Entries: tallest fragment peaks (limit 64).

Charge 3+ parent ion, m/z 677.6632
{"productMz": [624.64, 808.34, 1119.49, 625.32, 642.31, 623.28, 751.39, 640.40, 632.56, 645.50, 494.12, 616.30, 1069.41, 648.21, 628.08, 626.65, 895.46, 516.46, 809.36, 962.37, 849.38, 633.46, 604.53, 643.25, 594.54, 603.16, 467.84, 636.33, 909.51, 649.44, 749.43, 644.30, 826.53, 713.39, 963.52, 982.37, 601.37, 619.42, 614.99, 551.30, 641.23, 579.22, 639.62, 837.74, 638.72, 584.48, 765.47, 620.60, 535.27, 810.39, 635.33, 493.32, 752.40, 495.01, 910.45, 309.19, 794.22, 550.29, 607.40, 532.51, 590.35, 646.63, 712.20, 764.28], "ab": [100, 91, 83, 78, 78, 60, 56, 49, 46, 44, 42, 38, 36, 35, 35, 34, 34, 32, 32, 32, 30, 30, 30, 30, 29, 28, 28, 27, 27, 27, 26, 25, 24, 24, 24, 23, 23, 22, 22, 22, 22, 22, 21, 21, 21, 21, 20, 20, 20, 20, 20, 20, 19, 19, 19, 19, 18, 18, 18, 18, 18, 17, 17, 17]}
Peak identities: 309.19 [y3 +GPK[Label:13C(6)15N(2)]], 494.12 [y5 +GQ], 623.28 [y6 +E], 751.39 [y8 +AG], 808.34 [y9 +G], 895.46 [y10 +S], 982.37 [y11 +S], 1069.41 [y12 +S], 535.27 [y12^2+], 550.29 [b5], 849.38 [b9], 962.37 [b10 +L], 495.01 [y5 13C], 752.40 [y8 13C], 809.36 [y9 13C], 963.52 [b10 13C]
Rank 1: DPSK[Label:13C(6)15N(2)]NQGGGLSSSGAGEGQGPK[Label:13C(6)15N(2)]
Confidence in the match: confident
Elemental formula: C68[13C]12H131N23[15N]4O34 | Calculated monoisotopic mass: 2029.9636 Da | Precursor error: +2.1 ppm | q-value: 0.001 | Protein: Bifunctional glutamate/proline--tRNA ligase (EPRS1, P07814) | Residues: 988-1009 | Taxon: Homo sapiens | Precursor neutral mass: 2029.968 Da | Order taken from the database: D1-N5, Q6-G9, A15-G16, G18-Q19, G20-K22

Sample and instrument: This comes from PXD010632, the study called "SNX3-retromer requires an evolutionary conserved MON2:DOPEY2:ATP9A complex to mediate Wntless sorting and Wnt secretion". Sample origin: Homo sapiens. Proteolysis was carried out with trypsin. Instrument = LTQ Orbitrap Velos; fragmentation = CID. Fragments were measured at unit resolution, so match them within 0.5 m/z.